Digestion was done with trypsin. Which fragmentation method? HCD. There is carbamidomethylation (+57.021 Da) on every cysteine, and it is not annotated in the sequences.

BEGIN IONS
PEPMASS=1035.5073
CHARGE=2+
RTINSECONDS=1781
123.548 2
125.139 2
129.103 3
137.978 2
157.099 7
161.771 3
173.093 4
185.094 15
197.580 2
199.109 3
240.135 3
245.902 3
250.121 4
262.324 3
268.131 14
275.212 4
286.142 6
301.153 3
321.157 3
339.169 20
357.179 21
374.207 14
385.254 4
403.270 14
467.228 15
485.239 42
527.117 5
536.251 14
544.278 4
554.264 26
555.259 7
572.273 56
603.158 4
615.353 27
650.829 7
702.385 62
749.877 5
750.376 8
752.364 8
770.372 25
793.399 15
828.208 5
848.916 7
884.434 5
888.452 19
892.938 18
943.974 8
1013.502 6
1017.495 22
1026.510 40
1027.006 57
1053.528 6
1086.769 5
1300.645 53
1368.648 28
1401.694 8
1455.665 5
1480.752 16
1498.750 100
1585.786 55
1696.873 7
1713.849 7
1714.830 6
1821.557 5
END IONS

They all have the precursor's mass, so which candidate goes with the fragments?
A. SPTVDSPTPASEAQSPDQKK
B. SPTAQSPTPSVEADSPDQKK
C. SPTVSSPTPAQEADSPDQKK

Answer: B, SPTAQSPTPSVEADSPDQKK. b and y ions with a match: 9 for A, 24 for B and 12 for C.

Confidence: almost certain, 99%
Assigned peaks:
  129.103 y1-H2O+
  157.099 a2+
  173.093 internal-TA
  185.094 b2+
  199.109 internal-PT
  268.131 b3-H2O+
  275.212 y2+
  286.142 b3+
  301.153 internal-TAQ
  339.169 b4-H2O+
  357.179 b4+
  403.270 y3+
  467.228 b5-H2O+
  485.239 b5+
  544.278 a6+
  554.264 b6-H2O+
  572.273 b6+
  615.353 y5+
  650.829 y12++
  702.385 y6+
  749.877 y14++
  750.376 y14++ isotope
  752.364 b8-H2O+
  770.372 b8+
  793.399 y15++
  848.916 y16-NH3++
  884.434 y17-NH3++
  888.452 y8+
  892.938 y17++
  1017.495 y9+
  1026.510 parent-H2O++
  1027.006 parent-NH3++
  1053.528 b11+
  1300.645 y12+
  1368.648 b14+
  1401.694 y13+
  1455.665 b15+
  1480.752 y14-H2O+
  1498.750 y14+
  1585.786 y15+
  1713.849 y16+